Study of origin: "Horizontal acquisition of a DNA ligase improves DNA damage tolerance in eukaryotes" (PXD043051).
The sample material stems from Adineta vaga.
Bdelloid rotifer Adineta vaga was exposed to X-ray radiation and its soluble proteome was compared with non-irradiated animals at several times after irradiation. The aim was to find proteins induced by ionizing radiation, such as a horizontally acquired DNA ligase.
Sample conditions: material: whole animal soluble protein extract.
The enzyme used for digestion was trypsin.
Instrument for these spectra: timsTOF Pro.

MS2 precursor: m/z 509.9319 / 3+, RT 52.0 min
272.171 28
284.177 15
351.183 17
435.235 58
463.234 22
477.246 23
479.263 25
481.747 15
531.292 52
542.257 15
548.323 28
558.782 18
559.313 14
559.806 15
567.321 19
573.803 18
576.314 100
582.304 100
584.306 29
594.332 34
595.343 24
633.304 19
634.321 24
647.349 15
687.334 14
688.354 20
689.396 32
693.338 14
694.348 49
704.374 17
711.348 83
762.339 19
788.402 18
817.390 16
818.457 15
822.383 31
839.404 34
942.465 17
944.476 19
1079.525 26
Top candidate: IPHN(+0.98)ILQEFYPR 85%
Modifications: deamidation on N4
Monoisotopic mass: 1526.7882 Da
Matched intensity: 50%
Neutral mass: 1526.774 Da
Order taken from the database: I1-N4, P11-R12
Annotation:
- 272.171: y2 +PR
- 435.235: y3 +Y
- 582.304: y4 +F
- 711.348: y5 +E
- 839.404: y6 +Q
- 463.234: b4
- 576.314: b5 +I
- 689.396: b6 +L
- 693.338: y5-H2O
- 822.383: y6-NH3
- 548.323: a5
- 479.263: HN(+0.98)IL internal
- 704.374: PHN(+0.98)ILQ internal